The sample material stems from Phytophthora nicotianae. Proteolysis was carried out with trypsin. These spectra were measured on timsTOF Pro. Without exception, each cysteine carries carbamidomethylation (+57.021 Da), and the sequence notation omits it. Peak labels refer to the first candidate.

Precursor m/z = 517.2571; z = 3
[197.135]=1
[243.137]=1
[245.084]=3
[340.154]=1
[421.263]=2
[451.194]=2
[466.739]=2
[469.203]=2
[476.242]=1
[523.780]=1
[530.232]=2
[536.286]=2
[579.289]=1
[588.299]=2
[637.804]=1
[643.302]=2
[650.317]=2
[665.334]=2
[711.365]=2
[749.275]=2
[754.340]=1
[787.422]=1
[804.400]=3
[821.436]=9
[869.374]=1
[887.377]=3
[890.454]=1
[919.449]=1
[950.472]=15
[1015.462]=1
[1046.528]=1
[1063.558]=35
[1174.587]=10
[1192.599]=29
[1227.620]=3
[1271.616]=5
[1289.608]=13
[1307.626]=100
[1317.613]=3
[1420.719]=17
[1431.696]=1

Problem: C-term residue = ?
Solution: R = arginine.

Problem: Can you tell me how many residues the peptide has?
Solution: Residue count: 12.

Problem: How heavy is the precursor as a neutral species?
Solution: Applying (m/z − 1.00728) × 3 yields 1548.749 Da.

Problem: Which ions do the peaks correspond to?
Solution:
421.263	y3 +FVR
536.286	y4 +D
665.334	y5 +E
821.436	y6 +R
950.472	y7 +E
1063.558	y8 +L
1192.599	y9 +E
1307.626	y10 +D
1420.719	y11 +L
243.137	b2 +EL
804.400	y6-NH3
466.739	y7-H2O^2+
1046.528	y8-NH3
523.780	y8-NH3^2+
1174.587	y9-H2O
588.299	y9-NH3^2+
1289.608	y10-H2O
340.154	b3-H2O
469.203	b4-H2O

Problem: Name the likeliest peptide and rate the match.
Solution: ELDELEREDFVR, near certain

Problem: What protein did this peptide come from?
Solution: MyTH4 domain-containing protein (AM588_10008370, A0A0W8DSH3), residues 345 to 356 (other genes whose proteins hold it: 2).